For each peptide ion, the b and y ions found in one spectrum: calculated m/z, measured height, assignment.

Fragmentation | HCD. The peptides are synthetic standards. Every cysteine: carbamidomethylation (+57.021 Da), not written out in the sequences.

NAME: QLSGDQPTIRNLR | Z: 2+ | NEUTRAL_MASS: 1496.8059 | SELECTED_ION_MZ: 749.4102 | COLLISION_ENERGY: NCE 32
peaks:
175.119	34% = y1
288.203	23% = y2
435.269	23% = y7^2+
499.299	100% = y8^2+
628.839	3% = y11^2+
685.381	9% = y12^2+
869.532	4% = y7
1323.702	2% = b12
END

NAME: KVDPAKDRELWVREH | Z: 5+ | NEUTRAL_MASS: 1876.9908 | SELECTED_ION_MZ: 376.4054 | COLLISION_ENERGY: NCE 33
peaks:
156.077	83% = y1
228.171	3% = b2
270.648	8% = y4^2+
285.119	10% = y2
343.198	74% = b3
363.688	16% = y5^2+
375.537	13% = y8^3+
413.879	23% = y9^3+
420.230	7% = y6^2+
440.250	6% = b4
441.220	44% = y3
456.577	38% = y10^3+
480.257	100% = y11^3+
512.607	39% = y12^3+
520.280	1% = b9^2+
540.289	78% = y4
550.950	5% = y13^3+
562.802	24% = y8^2+
620.315	73% = y9^2+
684.363	46% = y10^2+
719.881	41% = y11^2+
726.368	34% = y5
768.408	3% = y12^2+
839.452	4% = y6
968.495	3% = y7
END

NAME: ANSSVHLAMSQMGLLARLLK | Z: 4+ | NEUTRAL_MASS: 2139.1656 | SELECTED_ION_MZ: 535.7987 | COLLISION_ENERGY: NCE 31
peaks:
147.113	72% = y1
186.087	59% = b2
260.197	25% = y2
273.119	4% = b3
357.255	25% = y6^2+
373.281	4% = y3
413.797	16% = y7^2+
442.308	31% = y8^2+
507.828	53% = y9^2+
529.382	16% = y4
561.325	36% = y15^3+
571.858	14% = y10^2+
600.419	65% = y5
615.374	43% = y11^2+
623.358	22% = y17^3+
652.369	83% = y18^3+
680.894	30% = y12^2+
690.383	45% = y19^3+
709.363	6% = b7
713.503	100% = y6
716.412	49% = y13^2+
772.954	51% = y14^2+
826.587	21% = y7
841.484	24% = y15^2+
883.609	97% = y8
1014.649	36% = y9
END

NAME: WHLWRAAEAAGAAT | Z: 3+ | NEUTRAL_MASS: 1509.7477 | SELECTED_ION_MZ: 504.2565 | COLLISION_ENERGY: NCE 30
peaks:
120.066	62% = y1
191.103	14% = y2
324.146	41% = b2
390.209	1% = b5^2+
425.727	1% = b6^2+
437.230	12% = b3
461.246	4% = b7^2+
525.767	16% = b8^2+
561.286	31% = b9^2+
596.804	20% = b10^2+
623.309	1% = b4
625.315	100% = b11^2+
660.833	38% = b12^2+
696.352	6% = b13^2+
850.447	1% = b6
921.484	2% = b7
1050.527	2% = b8
1121.564	2% = b9
1192.601	1% = b10
1249.623	4% = b11
1320.660	2% = b12
END

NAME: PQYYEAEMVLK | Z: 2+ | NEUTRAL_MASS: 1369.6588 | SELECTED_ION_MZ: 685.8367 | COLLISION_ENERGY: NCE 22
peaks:
147.113	19% = y1
226.119	83% = b2
260.197	31% = y2
389.182	22% = b3
552.245	5% = b4
619.348	5% = y5
637.310	4% = y10^2+
690.385	14% = y6
819.428	16% = y7
982.491	31% = y8
1111.476	17% = b9
1145.555	100% = y9
1224.561	12% = b10
END

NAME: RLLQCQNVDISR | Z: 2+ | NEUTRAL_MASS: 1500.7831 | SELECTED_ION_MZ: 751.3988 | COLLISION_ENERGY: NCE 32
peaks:
175.119	28% = y1
262.151	3% = y2
375.235	97% = y3
383.277	3% = b3
490.262	3% = y4
511.335	8% = b4
564.285	2% = b9^2+
589.330	3% = y5
799.424	4% = b6
913.467	6% = b7
991.463	3% = y8
1012.536	10% = b8
1119.521	3% = y9
1127.563	100% = b9
1232.605	10% = y10
1240.647	10% = b10
1327.679	10% = b11
1345.689	14% = y11
END

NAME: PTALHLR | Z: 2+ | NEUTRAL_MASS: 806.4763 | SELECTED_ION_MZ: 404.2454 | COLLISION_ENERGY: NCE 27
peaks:
175.119	27% = y1
269.677	58% = y4^2+
270.145	11% = b3
288.203	39% = y2
520.288	18% = b5
538.346	100% = y4
633.372	6% = b6
END

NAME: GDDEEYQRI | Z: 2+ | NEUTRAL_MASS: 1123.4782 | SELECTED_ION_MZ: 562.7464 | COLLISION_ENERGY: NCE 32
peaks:
132.102	4% = y1
173.056	31% = b2
288.083	33% = b3
288.203	34% = y2
416.262	43% = y3
417.125	6% = b4
497.199	2% = b8^2+
546.168	3% = b5
579.325	100% = y4
708.367	94% = y5
709.231	2% = b6
837.410	34% = y6
952.437	32% = y7
993.391	2% = b8
END

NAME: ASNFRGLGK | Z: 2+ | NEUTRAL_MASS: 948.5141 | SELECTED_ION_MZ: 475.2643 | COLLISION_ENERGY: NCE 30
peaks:
147.113	28% = y1
159.076	25% = b2
204.134	39% = y2
273.119	4% = b3
317.218	4% = y3
339.208	5% = y6^2+
374.240	8% = y4
396.230	41% = y7^2+
439.746	100% = y8^2+
530.341	12% = y5
576.289	8% = b5
633.310	7% = b6
677.409	28% = y6
746.394	34% = b7
791.452	56% = y7
803.416	39% = b8
878.484	26% = y8
END